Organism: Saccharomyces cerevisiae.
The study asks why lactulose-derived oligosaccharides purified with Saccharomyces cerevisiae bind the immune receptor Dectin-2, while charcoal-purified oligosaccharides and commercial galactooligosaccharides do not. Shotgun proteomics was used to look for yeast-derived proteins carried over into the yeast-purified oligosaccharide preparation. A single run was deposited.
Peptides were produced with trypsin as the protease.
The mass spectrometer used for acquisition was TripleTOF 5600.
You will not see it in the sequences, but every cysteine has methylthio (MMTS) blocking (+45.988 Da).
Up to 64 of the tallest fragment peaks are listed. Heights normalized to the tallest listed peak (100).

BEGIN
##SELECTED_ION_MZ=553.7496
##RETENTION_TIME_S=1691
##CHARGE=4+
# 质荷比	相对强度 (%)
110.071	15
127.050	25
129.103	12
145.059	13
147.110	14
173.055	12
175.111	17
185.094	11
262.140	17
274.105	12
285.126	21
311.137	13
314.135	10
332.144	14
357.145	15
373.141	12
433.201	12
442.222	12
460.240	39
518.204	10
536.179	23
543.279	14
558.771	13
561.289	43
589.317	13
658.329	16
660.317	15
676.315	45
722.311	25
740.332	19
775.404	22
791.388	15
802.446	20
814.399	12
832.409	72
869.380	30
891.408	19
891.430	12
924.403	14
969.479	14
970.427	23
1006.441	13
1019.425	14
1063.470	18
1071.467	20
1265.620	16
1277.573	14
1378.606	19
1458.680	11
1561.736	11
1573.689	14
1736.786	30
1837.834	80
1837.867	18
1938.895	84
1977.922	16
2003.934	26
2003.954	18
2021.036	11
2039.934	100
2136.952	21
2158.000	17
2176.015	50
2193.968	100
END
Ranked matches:
  GDTTTYDRGEFHGVDTPTDK [0.99]
Modifications: none
Elemental formula: C93H138N26O37
Matched intensity: 47%
Cleavages seen: 13 of 19
Organism: Saccharomyces cerevisiae
Residues whose order the peaks leave open: G1-D2, Y6-D7, R8-E10, G13-V14, P17-T18
Identified fragments:
m/z 110.071: Imm-H
m/z 129.103: y1-H2O
m/z 145.059: a2
m/z 147.110: y1
m/z 173.055: b2
m/z 262.140: y2
m/z 274.105: b3
m/z 314.135: int(DTP)
m/z 357.145: b4-H2O
m/z 442.222: y4-H2O
m/z 460.240: y4
m/z 543.279: y5-H2O
m/z 558.771: y10++
m/z 561.289: y5
m/z 676.315: y6
m/z 814.399: y8-H2O
m/z 832.409: y8
m/z 969.479: y9
m/z 1458.680: y13
m/z 1736.786: y15
m/z 1837.834: y16
m/z 1938.895: y17
m/z 2039.934: y18
m/z 2136.952: y19-H2O